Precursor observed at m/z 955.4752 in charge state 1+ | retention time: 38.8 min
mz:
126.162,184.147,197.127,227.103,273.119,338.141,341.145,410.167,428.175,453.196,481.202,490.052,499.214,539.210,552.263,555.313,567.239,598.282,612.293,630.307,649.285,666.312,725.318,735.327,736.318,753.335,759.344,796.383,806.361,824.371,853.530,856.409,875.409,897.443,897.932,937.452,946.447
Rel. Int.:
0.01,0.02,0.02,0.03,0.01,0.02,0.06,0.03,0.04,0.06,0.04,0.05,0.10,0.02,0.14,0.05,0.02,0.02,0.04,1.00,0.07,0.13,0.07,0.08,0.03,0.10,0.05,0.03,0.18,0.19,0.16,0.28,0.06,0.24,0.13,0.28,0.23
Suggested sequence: VPEPENSAL
Estimated confidence: 0.99
Mods: none
Precursor error: +2.2 ppm
Cleavages seen: 7 of 8
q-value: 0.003
From protein: 26S proteasome non-ATPase regulatory subunit 2 (PSMD2, Q13200)
Location: 240-248
Taxon: Homo sapiens
Precursor neutral mass: 954.468 Da
Ion assignments:
b2	197.13
PE internal	227.10
NSA internal	273.12
PEN internal	341.15
PENS internal	428.18
PEPE internal	453.20
PENSA internal	499.21
b5	552.26
PEPEN internal	567.24
y6-H2O	612.29
y6	630.31
b6-NH3	649.29
b6	666.31
b7-H2O	735.33
b7-NH3	736.32
b7	753.34
y7	759.34
a8	796.38
b8-H2O	806.36
b8	824.37
y8	856.41
prec-H2O	937.45

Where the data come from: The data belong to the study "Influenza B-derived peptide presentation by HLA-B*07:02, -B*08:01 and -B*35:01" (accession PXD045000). The sample analysed here came from Homo sapiens. Sample conditions: strain: C1R.B*07:02; material: B-lymphoblastoid cells; genotype: transfected with HLA-B*07:02; treatment: uninfected; extract: HLA class I peptides immunopurified with W6/32 antibody; fraction: pool 9. Digestion: none; peptides measured without protease treatment. For these measurements the instrument was Q Exactive.